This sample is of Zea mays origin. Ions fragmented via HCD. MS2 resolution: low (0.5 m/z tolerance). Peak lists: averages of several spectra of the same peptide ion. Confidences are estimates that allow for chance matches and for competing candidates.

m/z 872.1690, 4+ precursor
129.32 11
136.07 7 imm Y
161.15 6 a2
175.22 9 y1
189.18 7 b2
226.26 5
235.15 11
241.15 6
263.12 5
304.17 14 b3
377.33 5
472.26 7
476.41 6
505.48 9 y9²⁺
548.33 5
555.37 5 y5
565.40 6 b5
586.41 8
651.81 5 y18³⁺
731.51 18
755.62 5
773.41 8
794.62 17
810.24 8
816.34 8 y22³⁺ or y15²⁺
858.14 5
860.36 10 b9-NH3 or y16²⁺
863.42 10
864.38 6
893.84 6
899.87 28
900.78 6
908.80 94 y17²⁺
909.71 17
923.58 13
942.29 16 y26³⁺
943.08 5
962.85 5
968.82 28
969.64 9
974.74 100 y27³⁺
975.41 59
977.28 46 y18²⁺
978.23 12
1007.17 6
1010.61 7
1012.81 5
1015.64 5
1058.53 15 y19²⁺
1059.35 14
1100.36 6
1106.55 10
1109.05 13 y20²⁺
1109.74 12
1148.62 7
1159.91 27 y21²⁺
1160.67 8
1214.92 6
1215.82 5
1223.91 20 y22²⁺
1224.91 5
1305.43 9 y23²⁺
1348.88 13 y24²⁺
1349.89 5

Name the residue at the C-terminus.
That is arginine (R).

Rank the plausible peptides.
{"GMDFNPGASYQTTYHPSSSVYGEGIQRPVLAR": "firm"}

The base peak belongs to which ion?
The peak at m/z 974.74 comes from y27³⁺, that is, the last 27 residues (PGASYQTTYHPSSSVYGEGIQRPVLAR), charge 3+.

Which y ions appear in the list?
y1, y5, y9, y17, y18, y19, y20, y21, y22, y23, y24, y26 and y27.

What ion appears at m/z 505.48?
m/z 505.48 is labelled y9²⁺, which refers to the last 9 residues (GIQRPVLAR), charge 2+.